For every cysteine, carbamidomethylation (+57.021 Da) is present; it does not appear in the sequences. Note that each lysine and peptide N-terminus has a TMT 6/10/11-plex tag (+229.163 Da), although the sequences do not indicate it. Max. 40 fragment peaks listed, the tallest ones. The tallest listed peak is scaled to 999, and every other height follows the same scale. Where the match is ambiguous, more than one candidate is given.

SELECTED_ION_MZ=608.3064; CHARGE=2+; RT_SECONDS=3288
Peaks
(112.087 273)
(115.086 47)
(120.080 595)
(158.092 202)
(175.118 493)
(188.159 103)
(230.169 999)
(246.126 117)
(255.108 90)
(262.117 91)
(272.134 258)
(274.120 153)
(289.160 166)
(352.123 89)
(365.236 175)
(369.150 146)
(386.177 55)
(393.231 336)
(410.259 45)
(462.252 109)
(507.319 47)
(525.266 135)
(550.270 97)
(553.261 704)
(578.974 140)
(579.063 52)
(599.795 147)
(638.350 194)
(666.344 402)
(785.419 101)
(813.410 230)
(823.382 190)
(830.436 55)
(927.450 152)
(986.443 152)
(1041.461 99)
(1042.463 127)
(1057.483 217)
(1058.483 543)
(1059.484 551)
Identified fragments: 175.118 y_1 +R; 289.160 y_2 +N; 550.270 y_4 +FN; 823.382 y_6 +CL; 393.231 b_1 +Y; 553.261 b_2 +C; 666.344 b_3 +L; 813.410 b_4 +F; 927.450 b_5 +N; 158.092 y_1-NH3; 272.134 y_2-NH3; 386.177 y_3-NH3; 365.236 a_1; 525.266 a_2; 638.350 a_3; 785.419 a_4; 599.795 p-NH3²⁺; 246.126 CL-CO internal; 262.117 FN internal; 274.120 CL internal; 112.087 imm R-NH3; 120.080 imm F; 230.169 tag ion
First choice: YCLFNNR
Assignment confidence: very high, 99%
Mods: only the fixed ones
Chemical formula: C51[13C]4H83N14[15N]O14S
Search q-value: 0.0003
Protein match: GTPase IMAP family member 4 (Gimap4, Q99JY3)
Species: Mus musculus
Measured neutral mass: 1214.598 Da
Order not fixed by the main ion series: none

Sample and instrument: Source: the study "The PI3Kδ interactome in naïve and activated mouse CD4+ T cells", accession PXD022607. Sample organism: Mus musculus. Sample conditions: material: CD4+ T cell blasts; extract: streptavidin affinity purification; mixed: p110δ-AviTag vs control pull-down, unstimulated vs TCR-stimulated. Cleavage enzyme: trypsin. Spectra from Q Exactive Plus, fragmentation method HCD.